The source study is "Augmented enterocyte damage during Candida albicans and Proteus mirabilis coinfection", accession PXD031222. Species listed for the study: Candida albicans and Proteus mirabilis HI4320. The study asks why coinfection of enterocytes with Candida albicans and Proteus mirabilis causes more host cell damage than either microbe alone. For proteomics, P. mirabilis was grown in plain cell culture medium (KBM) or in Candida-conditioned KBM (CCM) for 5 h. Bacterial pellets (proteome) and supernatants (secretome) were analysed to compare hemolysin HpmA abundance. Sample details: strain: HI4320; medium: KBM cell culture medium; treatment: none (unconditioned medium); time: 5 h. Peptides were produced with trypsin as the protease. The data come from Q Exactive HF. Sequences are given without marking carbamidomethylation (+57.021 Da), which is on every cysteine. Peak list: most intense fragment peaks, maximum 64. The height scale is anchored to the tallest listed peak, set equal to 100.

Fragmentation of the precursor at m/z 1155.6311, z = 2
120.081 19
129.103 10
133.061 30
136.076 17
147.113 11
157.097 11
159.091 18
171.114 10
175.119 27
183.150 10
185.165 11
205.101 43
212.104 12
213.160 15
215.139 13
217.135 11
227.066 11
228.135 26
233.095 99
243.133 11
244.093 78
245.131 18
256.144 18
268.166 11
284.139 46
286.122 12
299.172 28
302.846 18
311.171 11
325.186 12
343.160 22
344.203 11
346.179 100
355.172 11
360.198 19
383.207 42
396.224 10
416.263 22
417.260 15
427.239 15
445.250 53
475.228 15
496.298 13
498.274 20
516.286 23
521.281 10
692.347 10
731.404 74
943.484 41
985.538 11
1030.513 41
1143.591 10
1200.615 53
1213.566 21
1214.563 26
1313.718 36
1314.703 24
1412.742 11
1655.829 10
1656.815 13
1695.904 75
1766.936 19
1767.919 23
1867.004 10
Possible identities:
1. TMLVVAPWVLGLSPDSVEIQR	99%
Modified residues: none | Elemental formula: C105H172N26O30S | Monoisotopic mass: 2309.2453 Da | Intensity explained: 60% | Cleavages seen: 13 of 20 | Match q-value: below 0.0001 | Protein match: PTS system glucose-specific EIICB component (ptsG, B4F2E0) | Protein positions: 92-112 | Measured neutral mass: 2309.248 Da
Explained peaks:
imm. W: 159.091
internal VA: 171.114
y1: 175.119
internal LV-CO: 185.165
a2: 205.101
internal LV: 213.160
internal EI-CO: 215.139
internal ML-CO: 217.135
b2: 233.095
internal EI: 243.133
internal ML: 245.131
internal PW-CO: 256.144
internal VAP: 268.166
internal PW: 284.139
internal MLV: 344.203
b3: 346.179
internal PWV: 383.207
y3: 416.263
b4-H2O: 427.239
b4: 445.250
y6: 731.404
y8: 943.484
y9: 1030.513
y10: 1143.591
y11: 1200.615
y12: 1313.718
y15: 1695.904
y16: 1766.936
Apparently also in the isolation window: DQVQYMDVSTQQVVSVGASLIPFLEHDDANR, charge 3, m/z 1154.56; its peaks: b2 244.093, b3 343.160, y3 360.198, y4 475.228, y10 1213.566